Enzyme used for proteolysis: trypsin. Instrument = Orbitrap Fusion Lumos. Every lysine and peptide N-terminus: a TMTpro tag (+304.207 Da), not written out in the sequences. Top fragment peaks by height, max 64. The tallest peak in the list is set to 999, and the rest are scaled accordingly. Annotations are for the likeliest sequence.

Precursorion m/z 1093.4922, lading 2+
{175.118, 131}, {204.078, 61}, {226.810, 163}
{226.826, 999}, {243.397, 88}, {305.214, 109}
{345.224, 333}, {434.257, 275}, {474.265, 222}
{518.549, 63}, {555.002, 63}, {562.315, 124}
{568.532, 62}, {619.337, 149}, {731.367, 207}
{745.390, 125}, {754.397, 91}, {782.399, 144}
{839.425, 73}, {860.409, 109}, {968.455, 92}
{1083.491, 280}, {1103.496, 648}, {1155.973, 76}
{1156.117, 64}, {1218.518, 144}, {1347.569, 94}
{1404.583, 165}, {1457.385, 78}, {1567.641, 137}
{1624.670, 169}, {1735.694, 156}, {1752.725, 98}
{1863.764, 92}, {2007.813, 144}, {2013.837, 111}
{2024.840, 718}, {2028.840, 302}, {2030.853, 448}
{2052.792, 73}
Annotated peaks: {"y9": 1103.496, "y3": 345.224, "b7": 1083.491, "b1": 434.257, "y4": 474.265, "y6": 731.367, "y14": 1624.670, "y12": 1404.583, "y15-17": 1735.694, "b3": 619.337, "y10": 1218.518, "b4": 782.399, "y13": 1567.641, "y1": 175.118, "b2": 562.315, "intact tag": 305.214, "y7": 860.409, "y15": 1752.725, "y11": 1347.569, "b6": 968.455, "b5": 839.425}
Match: EQGYGEDNEEQEEGLR, firm, 99%
Modifications: only the fixed ones; Elemental formula: C83[13C]7H137N23[15N]2O38; Calculated mass: 2184.9732 Da; Precursor error: -1.5 ppm; Explained intensity: 50%; Bond coverage: 12 of 15; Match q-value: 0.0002; Order taken from the database: N8-E9, Q11-E12, G14-L15